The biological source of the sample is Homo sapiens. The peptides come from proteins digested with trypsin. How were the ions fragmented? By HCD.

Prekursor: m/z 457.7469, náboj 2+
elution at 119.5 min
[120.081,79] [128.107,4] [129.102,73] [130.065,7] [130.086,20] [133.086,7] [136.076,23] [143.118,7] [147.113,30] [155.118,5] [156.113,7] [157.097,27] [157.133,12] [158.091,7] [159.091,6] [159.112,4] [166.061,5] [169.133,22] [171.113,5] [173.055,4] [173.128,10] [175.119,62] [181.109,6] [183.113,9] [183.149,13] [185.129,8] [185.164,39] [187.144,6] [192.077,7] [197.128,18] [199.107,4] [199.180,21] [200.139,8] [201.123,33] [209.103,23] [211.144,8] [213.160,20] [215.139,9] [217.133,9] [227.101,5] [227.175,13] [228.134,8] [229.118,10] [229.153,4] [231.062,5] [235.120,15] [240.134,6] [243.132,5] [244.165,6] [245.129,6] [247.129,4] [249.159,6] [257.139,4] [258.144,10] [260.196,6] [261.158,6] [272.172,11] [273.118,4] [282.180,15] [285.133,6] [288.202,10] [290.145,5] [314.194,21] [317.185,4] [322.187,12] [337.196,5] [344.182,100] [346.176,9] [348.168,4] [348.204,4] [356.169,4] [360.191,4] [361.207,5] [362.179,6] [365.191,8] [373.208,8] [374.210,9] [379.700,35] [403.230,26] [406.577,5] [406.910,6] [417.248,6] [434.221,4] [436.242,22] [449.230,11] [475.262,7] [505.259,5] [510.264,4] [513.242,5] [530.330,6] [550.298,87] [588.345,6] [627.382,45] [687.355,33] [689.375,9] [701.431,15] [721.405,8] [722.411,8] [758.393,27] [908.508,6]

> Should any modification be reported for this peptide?
Yes: carbamylation on the N-terminus.

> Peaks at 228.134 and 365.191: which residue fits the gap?
The peaks are 137.057 apart, matching histidine (H) with residue mass 137.059.

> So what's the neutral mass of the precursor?
It is 913.479 Da, since (m/z − 1.00728) × 2 gives that value.

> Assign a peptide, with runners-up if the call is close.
{"(carb)-IAHFLDR": "85%"}

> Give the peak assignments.
120.081 [immonium F]; 129.102 [a1+]; 157.097 [b1+]; 158.091 [y1-NH3+]; 175.119 [y1+]; 181.109 [internal AH-CO]; 200.139 [a2+]; 201.123 [internal LD-CO]; 209.103 [internal AH]; 228.134 [b2+]; 229.118 [internal LD]; 257.139 [internal HF-CO]; 261.158 [internal FL]; 273.118 [y2-NH3+]; 285.133 [internal HF]; 290.145 [y2+]; 337.196 [a3+]; 344.182 [y5++]; 356.169 [internal AHF]; 365.191 [b3+]; 379.700 [y6++]; 403.230 [y3+]; 449.230 [p-NH3++]; 513.242 [internal HFLD]; 550.298 [y4+]; 687.355 [y5+]; 758.393 [y6+]

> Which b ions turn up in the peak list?
b1, b2 and b3.

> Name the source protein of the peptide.
Eukaryotic translation initiation factor 3 subunit E (EIF3E, P60228), residues 10 to 16.